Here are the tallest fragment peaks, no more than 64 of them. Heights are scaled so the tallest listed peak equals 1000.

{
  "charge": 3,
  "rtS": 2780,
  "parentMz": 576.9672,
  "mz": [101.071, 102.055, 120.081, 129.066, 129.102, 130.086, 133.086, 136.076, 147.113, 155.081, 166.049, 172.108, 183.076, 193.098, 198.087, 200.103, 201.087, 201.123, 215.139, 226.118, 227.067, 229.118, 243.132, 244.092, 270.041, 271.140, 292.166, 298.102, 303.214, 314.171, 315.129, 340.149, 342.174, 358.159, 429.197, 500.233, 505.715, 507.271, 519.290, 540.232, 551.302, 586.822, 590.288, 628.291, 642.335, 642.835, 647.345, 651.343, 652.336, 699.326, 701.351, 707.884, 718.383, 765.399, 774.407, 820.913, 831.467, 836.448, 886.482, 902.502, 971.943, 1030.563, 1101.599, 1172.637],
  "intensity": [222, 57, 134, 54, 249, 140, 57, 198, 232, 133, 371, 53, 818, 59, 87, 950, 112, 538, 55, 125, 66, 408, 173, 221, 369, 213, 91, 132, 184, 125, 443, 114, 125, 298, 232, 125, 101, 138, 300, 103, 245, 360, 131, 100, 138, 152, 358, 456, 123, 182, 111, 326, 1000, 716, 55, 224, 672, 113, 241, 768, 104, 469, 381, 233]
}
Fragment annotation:
- 147.113: y_1 +K
- 303.214: y_2 +R
- 519.290: y_4 +SE
- 647.345: y_5 +Q
- 718.383: y_6 +A
- 831.467: y_7 +L
- 902.502: y_8 +A
- 1030.563: y_9 +Q
- 1101.599: y_10 +A
- 551.302: y_10++
- 1172.637: y_11 +A
- 586.822: y_11++
- 651.343: y_12++ +E
- 707.884: y_13++ +L
- 765.399: y_14++ +D
- 200.103: b_2 +AQ
- 315.129: b_3 +D
- 628.291: b_6 +LEA
- 699.326: b_7 +A
- 129.102: y_1-H2O
- 130.086: y_1-NH3
- 701.351: y_6-NH3
- 507.271: y_9-NH3++
- 642.335: y_12-H2O++
- 642.835: y_12-NH3++
- 820.913: y_15-NH3++
- 183.076: b_2-NH3
- 298.102: b_3-NH3
- 540.232: b_5-NH3
- 172.108: a_2
- 201.087: int EA
- 201.123: int DL-CO
- 215.139: int LE-CO
- 229.118: int DL
- 243.132: int LE
- 244.092: int QD
- 271.140: int AAQ
- 314.171: int LEA
- 340.149: int DLE-H2O
- 342.174: int AAQA
- 358.159: int DLE
- 429.197: int DLEA
- 101.071: imm Q
- 102.055: imm E
Proposed peptide: AQDLEAAQALAQSERK
Certainty: 99%
Modifications: none
Mass error: -0.3 ppm
Bond coverage: 13 of 15
Species: Homo sapiens
Measured neutral mass: 1727.880 Da
Order not shown by the fragments: A1-Q2, S13-E14

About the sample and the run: The sample was sourced from Homo sapiens. Sample conditions: method: Q Exactive, LC-MS/MS. Proteolytic enzyme: trypsin. Fragmentation | HCD.